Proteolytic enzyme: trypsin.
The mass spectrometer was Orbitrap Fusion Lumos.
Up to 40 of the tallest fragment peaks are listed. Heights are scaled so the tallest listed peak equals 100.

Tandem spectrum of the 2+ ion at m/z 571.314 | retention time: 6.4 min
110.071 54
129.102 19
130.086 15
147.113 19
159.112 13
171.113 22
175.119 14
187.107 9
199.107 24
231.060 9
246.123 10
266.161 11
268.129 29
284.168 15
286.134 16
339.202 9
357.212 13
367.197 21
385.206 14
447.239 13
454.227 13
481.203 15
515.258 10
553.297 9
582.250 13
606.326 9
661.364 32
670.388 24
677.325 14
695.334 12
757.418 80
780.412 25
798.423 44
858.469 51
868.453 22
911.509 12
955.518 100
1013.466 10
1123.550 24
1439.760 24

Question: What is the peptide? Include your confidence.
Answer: VSPTSVPTTPR, 99%

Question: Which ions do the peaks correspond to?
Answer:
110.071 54 n/a
129.102 19 n/a
130.086 15 n/a
147.113 19 n/a
159.112 13 a2
171.113 22 n/a
175.119 14 y1
187.107 9 b2
199.107 24 n/a
231.060 9 n/a
246.123 10 n/a
266.161 11 n/a
268.129 29 n/a
284.168 15 n/a
286.134 16 n/a
339.202 9 n/a
357.212 13 a4
367.197 21 b4-H2O
385.206 14 b4
447.239 13 n/a
454.227 13 b5-H2O
481.203 15 n/a
515.258 10 n/a
553.297 9 b6-H2O
582.250 13 n/a
606.326 9 n/a
661.364 32 n/a
670.388 24 y6
677.325 14 n/a
695.334 12 n/a
757.418 80 y7
780.412 25 n/a
798.423 44 n/a
858.469 51 y8
868.453 22 n/a
911.509 12 n/a
955.518 100 y9
1013.466 10 n/a
1123.550 24 n/a
1439.760 24 n/a

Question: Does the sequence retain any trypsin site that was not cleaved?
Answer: No site was missed.

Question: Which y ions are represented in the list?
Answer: y1, y6, y7, y8 and y9.